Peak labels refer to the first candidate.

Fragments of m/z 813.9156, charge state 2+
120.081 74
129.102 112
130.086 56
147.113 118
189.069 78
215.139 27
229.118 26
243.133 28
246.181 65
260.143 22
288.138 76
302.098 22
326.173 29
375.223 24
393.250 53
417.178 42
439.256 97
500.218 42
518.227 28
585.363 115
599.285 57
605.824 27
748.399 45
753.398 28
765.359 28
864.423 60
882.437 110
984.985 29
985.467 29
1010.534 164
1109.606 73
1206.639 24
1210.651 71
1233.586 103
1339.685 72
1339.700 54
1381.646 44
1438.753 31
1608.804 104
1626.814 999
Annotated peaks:
147.113: y1 +K
246.181: y2 +V
393.250: y3 +F
753.398: y6 +TMQ
882.437: y7 +E
1010.534: y8 +K
1109.606: y9 +V
1210.651: y10 +T
605.824: y10++
1339.685: y11 +E
1438.753: y12 +V
748.399: y13++ +G
189.069: b2 +MG
288.138: b3 +V
417.178: b4 +E
518.227: b5 +T
1381.646: b12
129.102: y1-H2O
130.086: y1-NH3
864.423: y7-H2O
500.218: b5-H2O
599.285: b6-H2O
260.143: a3
1626.814: precursor
229.118: VE internal
120.081: imm(F)
Sequence: MGVETVKETMQFVK (confidence 99%)
Chemical formula: C71H119N17O22S2
Error: +0.6 ppm
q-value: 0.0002
Protein's organism: Nematostella vectensis

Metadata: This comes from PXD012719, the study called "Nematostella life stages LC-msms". The sample comes from Nematostella vectensis. The peptides result from digestion with trypsin. Measurements were performed with Q Exactive as the instrument. Charge deconvolution was applied to those fragments whose charge was readable.